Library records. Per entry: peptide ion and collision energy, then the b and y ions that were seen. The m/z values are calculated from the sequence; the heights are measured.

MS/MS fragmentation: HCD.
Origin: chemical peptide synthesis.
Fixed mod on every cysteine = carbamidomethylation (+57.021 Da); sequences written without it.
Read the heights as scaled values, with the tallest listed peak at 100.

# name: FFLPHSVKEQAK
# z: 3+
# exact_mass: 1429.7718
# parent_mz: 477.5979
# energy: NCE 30
- 512.2827 | 100 y9++
- 463.7563 | 57 y8++
- 568.8248 | 45 y10++
- 789.4465 | 29 y7
- 642.3589 | 27 y11++
- 295.1441 | 24 b2
- 147.1128 | 20 y1
- 926.5054 | 8 y8
- 1023.5582 | 7 y9
- 603.3461 | 6 y5
- 218.1499 | 5 y2

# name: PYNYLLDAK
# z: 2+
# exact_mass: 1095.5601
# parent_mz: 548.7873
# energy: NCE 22
- 836.4512 | 100 y7
- 218.1499 | 71 y2
- 261.1234 | 53 b2
- 999.5146 | 47 y8
- 879.4247 | 44 b7
- 722.4083 | 24 y6
- 375.1663 | 24 b3
- 559.3450 | 19 y5
- 333.1768 | 13 y3
- 538.2296 | 12 b4
- 446.2609 | 12 y4
- 651.3137 | 11 b5
- 147.1128 | 8 y1
- 764.3978 | 7 b6
- 950.4618 | 3 b8
- 500.2609 | 2 y8++

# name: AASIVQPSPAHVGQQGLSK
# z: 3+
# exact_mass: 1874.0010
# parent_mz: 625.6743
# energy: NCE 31
- 653.3491 | 100 y13++
- 561.3067 | 34 y11++
- 230.1135 | 20 b3
- 766.9126 | 19 y15++
- 717.3784 | 15 y14++
- 717.3890 | 15 y7
- 147.1128 | 14 y1
- 143.0815 | 13 b2
- 343.1976 | 12 b4
- 1305.6909 | 11 y13
- 604.8228 | 10 y12++
- 532.3090 | 9 y5
- 234.1448 | 9 y2
- 816.4574 | 8 y8
- 1121.6062 | 7 y11
- 866.9706 | 7 y17++
- 442.2660 | 6 b5
- 953.5163 | 6 y9
- 477.2618 | 5 y9++
- 823.4547 | 4 y16++
- 359.1981 | 3 y7++
- 404.2504 | 3 y4
- 672.3569 | 3 b14++
- 660.3675 | 2 y6

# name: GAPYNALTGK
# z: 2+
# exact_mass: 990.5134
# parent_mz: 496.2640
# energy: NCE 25
- 432.2347 | 100 y8++
- 863.4622 | 7 y8
- 603.3461 | 5 y6
- 766.4094 | 4 y7
- 129.0659 | 2 b2
- 305.1819 | 1 y3
- 489.3031 | 1 y5
- 204.1343 | 1 y2
- 418.2660 | 1 y4
- 467.7533 | 1 y9++
- 226.1186 | 1 b3
- 147.1128 | 1 y1
- 389.1819 | 1 b4
- 687.3461 | 1 b7
- 503.2249 | 1 b5
- 574.2620 | 1 b6
- 383.7083 | 1 y7++
- 788.3937 | 1 b8

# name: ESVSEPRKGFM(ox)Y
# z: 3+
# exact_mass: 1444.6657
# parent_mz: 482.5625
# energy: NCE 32
- 565.7686 | 100 y9++
- 457.7313 | 61 y7++
- 615.3028 | 26 y10++
- 182.0812 | 22 y1
- 914.4553 | 21 y7
- 217.0819 | 20 b2
- 522.2526 | 11 y8++
- 658.8188 | 7 y11++
- 329.1166 | 6 y2
- 1130.5299 | 4 y9
- 817.4025 | 2 y6

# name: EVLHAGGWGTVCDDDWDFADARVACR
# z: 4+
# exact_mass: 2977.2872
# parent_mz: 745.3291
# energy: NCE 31
- 936.3754 | 100 y15++
- 856.3601 | 58 y14++
- 533.2665 | 55 y9++
- 683.8197 | 52 y11++
- 798.8466 | 50 y13++
- 741.3331 | 42 y12++
- 366.7003 | 36 y6++
- 175.1190 | 27 y1
- 590.7800 | 26 y10++
- 229.1183 | 20 b2
- 907.4421 | 19 b9
- 1008.4897 | 19 b10
- 732.3934 | 15 y6
- 479.2613 | 15 b4
- 985.9096 | 14 y16++
- 664.3413 | 14 b7
- 550.2984 | 13 b5
- 624.5861 | 13 y15+++
- 850.4206 | 13 b8
- 240.1343 | 12 b4++
- 1107.5582 | 9 b11
- 504.7485 | 9 b10++
- 459.7323 | 8 y8++
- 424.2138 | 6 y7++
- 406.1867 | 6 y3
- 505.2551 | 6 y4
- 454.2247 | 4 b9++

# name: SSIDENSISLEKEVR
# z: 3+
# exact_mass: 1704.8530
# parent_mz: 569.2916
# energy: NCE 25
- 709.8597 | 100 y12++
- 766.4017 | 51 y13++
- 652.3463 | 22 y11++
- 175.0713 | 12 b2
- 587.8250 | 8 y10++
- 860.4836 | 5 y7
- 809.9178 | 5 y14++
- 274.1874 | 4 y2
- 530.8035 | 4 y9++
- 430.7455 | 2 y7++
- 403.1823 | 2 b4
- 288.1554 | 1 b3
- 773.4516 | 1 y6
- 175.1190 | 1 y1
- 660.3675 | 1 y5
- 403.2299 | 1 y3
- 973.5677 | 1 y8

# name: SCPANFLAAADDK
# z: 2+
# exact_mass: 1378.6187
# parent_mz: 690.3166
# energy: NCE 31
- 1132.5634 | 100 y11
- 566.7853 | 55 y11++
- 248.0699 | 55 b2
- 590.2780 | 40 y6
- 964.4734 | 34 y9
- 703.3621 | 29 y7
- 519.2409 | 24 y5
- 1035.5105 | 22 y10
- 850.4305 | 21 y8
- 262.1397 | 19 y2
- 448.2038 | 13 y4
- 377.1667 | 9 y3
- 147.1128 | 5 y1
- 646.8006 | 4 y12++
- 416.1598 | 3 b4
- 345.1227 | 2 b3
- 677.2712 | 2 b6
- 530.2028 | 1 b5
- 790.3552 | 1 b7